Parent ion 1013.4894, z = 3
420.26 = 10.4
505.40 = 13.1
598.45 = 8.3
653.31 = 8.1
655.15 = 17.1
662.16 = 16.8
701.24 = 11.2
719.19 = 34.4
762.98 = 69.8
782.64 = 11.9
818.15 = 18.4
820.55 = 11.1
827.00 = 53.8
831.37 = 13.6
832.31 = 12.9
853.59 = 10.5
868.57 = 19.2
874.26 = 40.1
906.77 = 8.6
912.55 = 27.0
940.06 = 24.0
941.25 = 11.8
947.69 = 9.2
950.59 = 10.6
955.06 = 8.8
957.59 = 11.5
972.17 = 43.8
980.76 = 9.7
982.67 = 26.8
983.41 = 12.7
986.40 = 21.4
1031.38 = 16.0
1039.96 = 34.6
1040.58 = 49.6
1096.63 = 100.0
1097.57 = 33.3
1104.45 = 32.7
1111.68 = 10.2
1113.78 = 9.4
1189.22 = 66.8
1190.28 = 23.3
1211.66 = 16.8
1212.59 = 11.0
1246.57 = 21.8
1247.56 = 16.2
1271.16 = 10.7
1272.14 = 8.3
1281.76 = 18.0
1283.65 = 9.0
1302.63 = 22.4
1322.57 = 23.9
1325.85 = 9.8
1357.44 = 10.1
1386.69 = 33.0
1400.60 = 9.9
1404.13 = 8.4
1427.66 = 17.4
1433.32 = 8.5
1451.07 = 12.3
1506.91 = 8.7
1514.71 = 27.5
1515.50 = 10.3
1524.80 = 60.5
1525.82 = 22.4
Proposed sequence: [Formyl]-GM[Oxidation]ADQDGLKPTIDKPSEDSPPLEMLGPR (fairly high)
Elemental formula: C128H208N34O47S2; Calculated mass: 3037.4373 Da; Precursor error: +3.0 ppm; Explained intensity: 60%; Bonds covered: 13 of 27; Observed mass: 3037.446 Da; Order not shown by the fragments: G1-D4, P10-D13, S16-E17, P21-R28
Fragment ions: 505.40 (y9++), 662.16 (b6), 701.24 (b7-H2O), 719.19 (b7), 762.98 (y14++), 818.15 (y15-H2O++), 827.00 (y15++), 874.26 (y24+++), 912.55 (y8), 972.17 (b18++), 982.67 (y18-H2O++), 1039.96 (y19++), 1096.63 (y10), 1097.57 (y10 M+1), 1104.45 (y20++), 1189.22 (y22++), 1211.66 (y11), 1212.59 (y11 M+1), 1246.57 (y23++), 1386.69 (b13), 1427.66 (y13), 1514.71 (b14), 1524.80 (y14), 1525.82 (y14 M+1)

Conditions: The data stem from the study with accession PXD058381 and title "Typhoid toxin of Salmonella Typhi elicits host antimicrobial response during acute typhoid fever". The sample material stems from Homo sapiens. The sample: material: blood plasma, immunodepleted of 14 abundant proteins. Protein cleavage by trypsin. MS2 spectra: CID, acquired on LTQ Orbitrap Elite. Fragment masses are of low resolution, good to about 0.5 m/z.